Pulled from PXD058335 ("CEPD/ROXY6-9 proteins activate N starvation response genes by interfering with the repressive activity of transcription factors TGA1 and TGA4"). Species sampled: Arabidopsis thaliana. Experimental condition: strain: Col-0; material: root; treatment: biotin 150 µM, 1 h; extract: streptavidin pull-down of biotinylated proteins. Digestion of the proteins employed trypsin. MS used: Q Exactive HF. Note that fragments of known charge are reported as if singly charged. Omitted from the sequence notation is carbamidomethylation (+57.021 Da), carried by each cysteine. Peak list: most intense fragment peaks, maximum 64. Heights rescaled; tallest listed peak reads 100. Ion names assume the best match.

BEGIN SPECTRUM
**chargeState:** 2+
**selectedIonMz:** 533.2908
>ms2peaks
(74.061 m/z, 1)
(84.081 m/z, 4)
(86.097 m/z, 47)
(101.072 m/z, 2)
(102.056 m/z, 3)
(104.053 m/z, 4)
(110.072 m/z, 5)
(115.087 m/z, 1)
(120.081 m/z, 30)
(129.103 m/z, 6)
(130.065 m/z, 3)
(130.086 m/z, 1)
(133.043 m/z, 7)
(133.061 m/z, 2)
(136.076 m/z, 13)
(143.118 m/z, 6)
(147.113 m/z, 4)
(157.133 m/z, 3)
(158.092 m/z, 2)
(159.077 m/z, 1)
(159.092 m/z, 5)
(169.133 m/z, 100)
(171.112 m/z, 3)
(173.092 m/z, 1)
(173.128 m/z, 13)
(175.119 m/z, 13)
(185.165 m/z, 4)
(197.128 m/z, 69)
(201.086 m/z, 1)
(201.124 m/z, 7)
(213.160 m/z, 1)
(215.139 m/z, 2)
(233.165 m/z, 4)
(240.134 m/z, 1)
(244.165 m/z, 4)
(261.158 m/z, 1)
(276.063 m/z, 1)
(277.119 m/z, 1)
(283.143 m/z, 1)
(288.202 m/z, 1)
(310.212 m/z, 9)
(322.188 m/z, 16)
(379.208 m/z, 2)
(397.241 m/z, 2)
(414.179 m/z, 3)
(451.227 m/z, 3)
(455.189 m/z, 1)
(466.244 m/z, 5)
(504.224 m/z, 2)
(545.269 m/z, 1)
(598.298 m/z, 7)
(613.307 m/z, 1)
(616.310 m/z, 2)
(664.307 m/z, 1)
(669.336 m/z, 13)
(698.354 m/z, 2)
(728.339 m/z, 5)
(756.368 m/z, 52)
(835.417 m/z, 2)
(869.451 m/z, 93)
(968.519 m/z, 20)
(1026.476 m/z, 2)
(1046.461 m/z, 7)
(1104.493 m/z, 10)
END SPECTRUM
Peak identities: 175.119 = y1; 322.188 = y2; 451.227 = y3; 598.298 = y4; 669.336 = y5; 756.368 = y6; 869.451 = y7; 968.519 = y8; 197.128 = b2; 310.212 = b3; 397.241 = b4; 158.092 = y1-NH3; 169.133 = a2; 159.077 = int SA; 173.128 = int LS-CO; 185.165 = int VL-CO; 201.124 = int LS; 213.160 = int VL; 277.119 = int FE; 86.097 = immonium L/I; 102.056 = immonium E; 120.081 = immonium F
ID: PVLSAFEFR 99%
Chemical formula: C51H76N12O13
Monoisotopic mass: 1064.5655 Da
Precursor mass error: +1.5 ppm
Explained intensity: 79%
Backbone bonds with an ion: 8 of 8
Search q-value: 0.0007
Stretches of unproven order: none